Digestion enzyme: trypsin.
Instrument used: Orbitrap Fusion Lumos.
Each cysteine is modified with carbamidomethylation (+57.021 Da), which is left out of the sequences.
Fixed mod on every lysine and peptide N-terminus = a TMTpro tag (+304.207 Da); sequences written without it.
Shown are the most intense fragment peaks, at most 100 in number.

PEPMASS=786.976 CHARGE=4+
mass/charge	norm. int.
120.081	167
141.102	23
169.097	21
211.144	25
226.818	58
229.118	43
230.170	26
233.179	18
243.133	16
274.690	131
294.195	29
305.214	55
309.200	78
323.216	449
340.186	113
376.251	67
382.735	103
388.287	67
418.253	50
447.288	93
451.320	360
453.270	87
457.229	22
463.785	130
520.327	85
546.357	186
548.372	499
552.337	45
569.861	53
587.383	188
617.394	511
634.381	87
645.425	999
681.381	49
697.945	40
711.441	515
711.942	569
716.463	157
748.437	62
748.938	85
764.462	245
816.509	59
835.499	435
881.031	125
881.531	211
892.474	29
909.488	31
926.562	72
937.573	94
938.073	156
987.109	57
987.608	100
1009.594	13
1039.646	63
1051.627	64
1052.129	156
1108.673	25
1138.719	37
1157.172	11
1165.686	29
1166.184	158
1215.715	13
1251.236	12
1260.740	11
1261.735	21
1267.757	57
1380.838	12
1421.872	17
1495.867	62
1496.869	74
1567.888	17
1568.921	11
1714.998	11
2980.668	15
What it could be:
#1 AAVAFAPGKPLEIVEIDVAPPK (99%)
Modifications: only the fixed ones
Monoisotopic mass: 3143.8780 Da
Explained intensity: 85%
Cleavages seen: 17 of 21
Fragment ions:
- y1 +K, 451.320
- y2 +P, 548.372
- y2++, 274.690
- y3 +P, 645.425
- y3++, 323.216
- y4 +A, 716.463
- b1 +A, 376.251
- b2 +A, 447.288
- b3 +V, 546.357
- b4 +A, 617.394
- b5 +F, 764.462
- b6 +A, 835.499
- b9 +PGK, 1421.872
- b9++, 711.441
- b11++ +PL, 816.509
- b12++ +E, 881.031
- b13++ +I, 937.573
- b14++ +V, 987.109
- b15++ +E, 1051.627
- b17++ +ID, 1165.686
- y11-H2O, 1495.867
- y11-H2O++, 748.437
- b17-NH3++, 1157.172
- int(AP-CO), 141.102
- int(AP), 169.097
- int(PL), 211.144
- int(VE), 229.118
- int(LE), 243.133
- int(PLE), 340.186
- int(PLEI), 453.270
- int(VEID), 457.229
- int(PLEIV), 552.337
- int(PGK), 587.383
- int(PLEIVE), 681.381
- int(PGKPLE), 926.562
- immonium F, 120.081
- whole tag, 305.214
- b9++ iso1, 711.942
- y11-H2O++ iso1, 748.938
- b12++ iso1, 881.531
- b13++ iso1, 938.073
- b14++ iso1, 987.608
- b15++ iso1, 1052.129
- y11-H2O iso1, 1496.869